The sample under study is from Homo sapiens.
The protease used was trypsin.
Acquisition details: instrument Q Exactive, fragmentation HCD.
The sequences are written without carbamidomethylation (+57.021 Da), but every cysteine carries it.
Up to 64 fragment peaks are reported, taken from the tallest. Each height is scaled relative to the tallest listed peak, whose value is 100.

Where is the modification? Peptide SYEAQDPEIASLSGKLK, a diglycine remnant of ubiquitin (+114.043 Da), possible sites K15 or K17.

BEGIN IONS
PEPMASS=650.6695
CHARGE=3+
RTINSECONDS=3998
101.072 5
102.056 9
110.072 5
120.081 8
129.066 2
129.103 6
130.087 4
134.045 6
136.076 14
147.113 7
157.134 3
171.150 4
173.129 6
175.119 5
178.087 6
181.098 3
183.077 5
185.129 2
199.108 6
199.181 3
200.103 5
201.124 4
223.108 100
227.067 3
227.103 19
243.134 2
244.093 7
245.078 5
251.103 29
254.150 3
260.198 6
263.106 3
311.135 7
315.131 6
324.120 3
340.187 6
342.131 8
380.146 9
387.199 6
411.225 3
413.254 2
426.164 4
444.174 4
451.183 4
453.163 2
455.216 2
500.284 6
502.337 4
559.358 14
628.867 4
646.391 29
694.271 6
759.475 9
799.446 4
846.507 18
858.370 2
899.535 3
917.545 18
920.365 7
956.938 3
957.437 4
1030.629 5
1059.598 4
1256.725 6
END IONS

With the modification on K15 there is a fit to y_1 at 147.113 and y_2 at 260.198; with it on K17 there is not. Assigned site K15: SYEAQDPEIASLSGK[GG]LK.

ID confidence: confident
Peak identities:
| m/z | ion |
|---|---|
| 147.113 | y_1 |
| 260.198 | y_2 |
| 502.337 | y_3 |
| 559.358 | y_4 |
| 646.391 | y_5 |
| 759.475 | y_6 |
| 846.507 | y_7 |
| 917.545 | y_8 |
| 1030.629 | y_9 |
| 1256.725 | y_11 |
| 628.867 | y_11++ |
| 251.103 | b_2 |
| 380.146 | b_3 |
| 451.183 | b_4 |
| 694.271 | b_6 |
| 920.365 | b_8 |
| 129.103 | y_1-H2O |
| 130.087 | y_1-NH3 |
| 899.535 | y_8-H2O |
| 223.108 | a_2 |
| 157.134 | internal-IA-CO |
| 173.129 | internal-SL-CO |
| 185.129 | internal-IA |
| 199.108 | internal-PE-CO |
| 200.103 | internal-AQ |
| 201.124 | internal-SL |
| 227.103 | internal-PE |
| 243.134 | internal-EI |
| 244.093 | internal-QD |
| 315.131 | internal-AQD |
| 324.120 | internal-DPE-H2O |
| 340.187 | internal-PEI |
| 342.131 | internal-DPE |
| 387.199 | internal-SGK[GG] |
| 411.225 | internal-PEIA |
| 413.254 | internal-GK[GG]L |
| 444.174 | internal-EAQD |
| 455.216 | internal-DPEI |
| 500.284 | internal-LSGK[GG] |
| 101.072 | Q immonium |
| 102.056 | E immonium |
| 136.076 | Y immonium |